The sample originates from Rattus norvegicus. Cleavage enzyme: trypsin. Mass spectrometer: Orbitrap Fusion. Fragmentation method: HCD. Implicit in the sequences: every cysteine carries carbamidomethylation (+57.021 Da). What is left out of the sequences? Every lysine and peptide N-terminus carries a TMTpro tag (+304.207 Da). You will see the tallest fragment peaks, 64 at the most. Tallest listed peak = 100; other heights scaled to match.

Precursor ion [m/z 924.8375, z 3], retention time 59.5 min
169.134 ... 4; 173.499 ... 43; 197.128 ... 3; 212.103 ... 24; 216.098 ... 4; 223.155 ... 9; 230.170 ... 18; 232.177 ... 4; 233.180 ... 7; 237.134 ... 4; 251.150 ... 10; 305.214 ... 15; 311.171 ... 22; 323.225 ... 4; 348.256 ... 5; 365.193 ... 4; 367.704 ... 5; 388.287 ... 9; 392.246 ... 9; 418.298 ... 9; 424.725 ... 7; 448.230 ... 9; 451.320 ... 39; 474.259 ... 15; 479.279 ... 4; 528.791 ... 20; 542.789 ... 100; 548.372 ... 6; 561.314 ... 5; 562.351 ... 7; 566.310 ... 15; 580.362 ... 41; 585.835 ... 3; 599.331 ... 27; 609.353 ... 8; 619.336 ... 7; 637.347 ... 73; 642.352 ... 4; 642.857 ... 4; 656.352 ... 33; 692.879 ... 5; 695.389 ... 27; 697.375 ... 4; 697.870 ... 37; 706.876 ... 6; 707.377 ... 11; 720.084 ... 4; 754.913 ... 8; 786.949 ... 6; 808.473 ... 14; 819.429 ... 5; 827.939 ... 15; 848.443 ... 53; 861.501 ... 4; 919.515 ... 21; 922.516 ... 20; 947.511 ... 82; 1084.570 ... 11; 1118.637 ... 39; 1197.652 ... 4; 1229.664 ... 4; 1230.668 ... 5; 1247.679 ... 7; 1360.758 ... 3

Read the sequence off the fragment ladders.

The neutral mass is 2771.491 Da for the 3+ precursor at m/z 924.8375.

y series | from C-terminus | start H2O + H+ (19.018):
y1 451.320: +432.302 = K(+304.21)
y2 580.362: +129.042 = E
y3 695.389: +115.027 = D
y4 808.473: +113.084 = L/I
y5 922.516: +114.043 = N
y7 1118.637: +196.121 = a gap that fits P + V (order open)
y8 1247.679: +129.042 = E
y9 1360.758: +113.079 = L/I
Intact peptide (MH+) less the final y ion: 1411.74 = an unresolved gap

b-ion series, N-terminus onward, starting at 1.007 (a proton):
b1 392.246: +391.239 = S with the terminal +304.21
b2 479.279: +87.033 = S
b3 566.310: +87.031 = S
b4 637.347: +71.037 = A
b6 848.443: +211.096 = a gap that fits N + P (order open)
b7 947.511: +99.068 = V
b8 1084.570: +137.059 = H
b9 1197.652: +113.082 = L/I

b 1197.652 plus y 1360.758 differs from the neutral mass plus two protons by 215.10 = a gap that fits N + T, or Q + S (order open)

From these steps alone: SSSA<gap 211.096>VHL<gap 215.10>LE<gap 196.121>NLDEK. L = Leu or Ile.

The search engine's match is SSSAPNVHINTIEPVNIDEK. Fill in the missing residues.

211.096: PN, 211.096 by calculation
215.10: NT, 215.091 by calculation
196.121: PV, 196.121 by calculation
Its calculated mass is 2771.495 Da, and the precursor gives 2771.491.

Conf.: 99%
Annotation: [(169.134, "int PV-CO"), (197.128, "int PV"), (212.103, "int PN"), (216.098, "int NT"), (223.155, "int HI-CO"), (237.134, "int VH"), (251.150, "int HI"), (305.214, "whole tag"), (311.171, "int PNV"), (365.193, "int HIN"), (392.246, "b1"), (448.230, "int PNVH"), (451.320, "y1"), (479.279, "b2"), (542.789, "b8 2+"), (561.314, "int PNVHI"), (562.351, "y2-H2O"), (566.310, "b3"), (580.362, "y2"), (599.331, "b9 2+"), (609.353, "a4"), (619.336, "b4-H2O"), (637.347, "b4"), (656.352, "b10 2+"), (695.389, "y3"), (697.870, "b11-H2O 2+"), (706.876, "b11 2+"), (707.377, "b11 2+ M+1"), (808.473, "y4"), (819.429, "b13-NH3 2+"), (827.939, "b13 2+"), (848.443, "b6"), (919.515, "a7"), (922.516, "y5"), (947.511, "b7"), (1084.570, "b8"), (1118.637, "y7"), (1197.652, "b9"), (1229.664, "y8-H2O"), (1230.668, "y8-H2O M+1"), (1247.679, "y8"), (1360.758, "y9")]